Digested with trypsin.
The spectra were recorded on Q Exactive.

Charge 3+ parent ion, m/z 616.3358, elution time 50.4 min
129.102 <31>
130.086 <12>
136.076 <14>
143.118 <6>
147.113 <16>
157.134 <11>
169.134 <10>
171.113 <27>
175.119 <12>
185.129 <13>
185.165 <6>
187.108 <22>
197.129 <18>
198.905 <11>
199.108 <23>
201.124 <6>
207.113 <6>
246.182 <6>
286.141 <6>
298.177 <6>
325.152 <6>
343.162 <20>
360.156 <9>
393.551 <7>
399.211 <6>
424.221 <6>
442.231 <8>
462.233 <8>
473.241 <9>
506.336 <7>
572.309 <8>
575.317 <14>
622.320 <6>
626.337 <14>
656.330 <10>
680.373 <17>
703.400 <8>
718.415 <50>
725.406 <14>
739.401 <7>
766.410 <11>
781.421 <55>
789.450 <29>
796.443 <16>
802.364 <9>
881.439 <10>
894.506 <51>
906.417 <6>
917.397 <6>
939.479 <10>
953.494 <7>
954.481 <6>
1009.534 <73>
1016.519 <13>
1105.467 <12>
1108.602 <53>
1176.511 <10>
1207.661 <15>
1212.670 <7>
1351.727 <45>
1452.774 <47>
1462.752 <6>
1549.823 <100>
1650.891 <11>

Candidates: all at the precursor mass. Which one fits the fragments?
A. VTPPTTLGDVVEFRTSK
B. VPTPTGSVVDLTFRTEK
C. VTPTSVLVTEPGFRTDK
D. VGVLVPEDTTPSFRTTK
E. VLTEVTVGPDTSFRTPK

B, sequence VPTPTGSVVDLTFRTEK. How many b and y ions does each candidate match? 6 for A, 14 for B, 4 for C, 3 for D and 1 for E.

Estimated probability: 99%
Ion assignments: y1-H2O at 129.102, y1-NH3 at 130.086, y1 at 147.113, a2 at 169.134, internal PT-CO at 171.113, internal SV at 187.108, b2 at 197.129, internal PT at 199.108, b3 at 298.177, internal PTGS at 343.162, internal PTGSV at 442.231, b7-H2O at 622.320, y5 at 680.373, b8 at 739.401, y14-H2O^2+ at 766.410, y6 at 781.421, y7 at 894.506, b10 at 953.494, y8 at 1009.534, y9 at 1108.602, y10 at 1207.661, y12 at 1351.727, y13 at 1452.774, y14 at 1549.823
Another precursor seems to contribute: ALVLAMAASTDSGMNTHR (3+, m/z 615.97): y1 at 175.119, b2 at 185.129, y7 at 802.364, y8 at 917.397, y10 at 1105.467, y11 at 1176.511